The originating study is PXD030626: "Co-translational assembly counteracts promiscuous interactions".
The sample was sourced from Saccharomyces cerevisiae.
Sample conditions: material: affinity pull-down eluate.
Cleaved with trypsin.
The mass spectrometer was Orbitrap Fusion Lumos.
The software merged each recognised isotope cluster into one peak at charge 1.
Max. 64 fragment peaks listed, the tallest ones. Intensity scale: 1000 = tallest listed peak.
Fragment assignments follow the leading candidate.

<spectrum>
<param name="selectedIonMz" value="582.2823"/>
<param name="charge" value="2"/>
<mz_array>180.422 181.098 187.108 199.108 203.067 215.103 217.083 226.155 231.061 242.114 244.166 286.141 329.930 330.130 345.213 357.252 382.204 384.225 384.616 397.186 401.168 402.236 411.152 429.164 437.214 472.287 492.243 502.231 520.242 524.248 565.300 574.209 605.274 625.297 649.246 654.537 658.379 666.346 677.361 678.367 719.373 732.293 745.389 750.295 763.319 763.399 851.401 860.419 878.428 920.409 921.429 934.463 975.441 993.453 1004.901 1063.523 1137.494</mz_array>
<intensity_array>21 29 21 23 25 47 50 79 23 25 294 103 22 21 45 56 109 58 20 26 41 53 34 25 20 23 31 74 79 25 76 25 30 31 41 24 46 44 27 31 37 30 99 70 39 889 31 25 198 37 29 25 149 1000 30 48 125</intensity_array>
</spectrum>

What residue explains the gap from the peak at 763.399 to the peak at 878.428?
The residue matching the gap of 115.029 is aspartate (D), residue mass 115.027.

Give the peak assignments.
181.098,internal PT-H2O
187.108,internal VD-CO
199.108,internal PT
203.067,internal DD-CO
215.103,internal VD
226.155,y2-H2O
231.061,internal DD
244.166,y2
286.141,b3
330.130,internal VDD
345.213,y3
382.204,y7²⁺
384.225,y4-H2O
401.168,b4
402.236,y4
429.164,internal DDPT
520.242,internal PTYGT
565.300,y5
666.346,y6
745.389,y7-H2O
763.399,y7
860.419,y8-H2O
878.428,y8
920.409,b9
975.441,y9-H2O
993.453,y9

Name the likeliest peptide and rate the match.
1. AVDDPTYGTPK | high

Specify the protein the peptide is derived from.
Bud site selection protein 6 (BUD6, P41697), residues 4 to 14.

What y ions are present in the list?
y2, y3, y4, y5, y6, y7, y8 and y9.